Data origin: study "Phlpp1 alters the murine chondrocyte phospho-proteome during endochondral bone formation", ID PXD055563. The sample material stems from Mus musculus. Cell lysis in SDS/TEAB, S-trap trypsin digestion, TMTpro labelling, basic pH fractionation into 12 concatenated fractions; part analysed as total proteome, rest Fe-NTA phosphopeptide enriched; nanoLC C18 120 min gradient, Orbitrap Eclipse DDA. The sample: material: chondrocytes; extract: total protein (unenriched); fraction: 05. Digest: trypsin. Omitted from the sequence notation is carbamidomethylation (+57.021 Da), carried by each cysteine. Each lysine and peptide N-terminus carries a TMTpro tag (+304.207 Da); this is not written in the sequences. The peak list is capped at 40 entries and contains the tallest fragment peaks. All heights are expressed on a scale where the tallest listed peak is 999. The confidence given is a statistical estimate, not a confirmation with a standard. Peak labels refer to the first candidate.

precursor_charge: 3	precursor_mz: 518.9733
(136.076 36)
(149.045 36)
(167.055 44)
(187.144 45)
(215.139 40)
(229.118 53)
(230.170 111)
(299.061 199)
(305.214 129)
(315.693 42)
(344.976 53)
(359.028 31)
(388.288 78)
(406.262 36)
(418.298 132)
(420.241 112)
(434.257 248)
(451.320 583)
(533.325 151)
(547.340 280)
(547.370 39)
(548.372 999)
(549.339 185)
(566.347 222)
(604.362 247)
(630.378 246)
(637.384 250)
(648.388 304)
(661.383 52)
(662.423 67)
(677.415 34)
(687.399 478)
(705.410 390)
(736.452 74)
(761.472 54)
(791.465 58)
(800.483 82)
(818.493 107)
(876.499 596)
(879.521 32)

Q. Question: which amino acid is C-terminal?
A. It is lysine (K).

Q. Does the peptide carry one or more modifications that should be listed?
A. Negative.

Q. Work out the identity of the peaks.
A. 187.14 -> int(LT-CO), 215.14 -> int(LT), 229.12 -> int(LD), 305.21 -> cleaved tag, 406.26 -> a1, 434.26 -> b1, 451.32 -> y1, 547.34 -> b2, 548.37 -> y2, 630.38 -> b3-H2O, 648.39 -> b3, 761.47 -> b4, 876.50 -> b5

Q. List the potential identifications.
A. ELTLDMPK, 99%
Apparently also in the isolation window: DIATIVADK [z=3] - 533.33 -> b2, 566.35 -> y2, 604.36 -> b3, 637.38 -> y3, 705.41 -> b4, 736.45 -> y4, 818.49 -> b5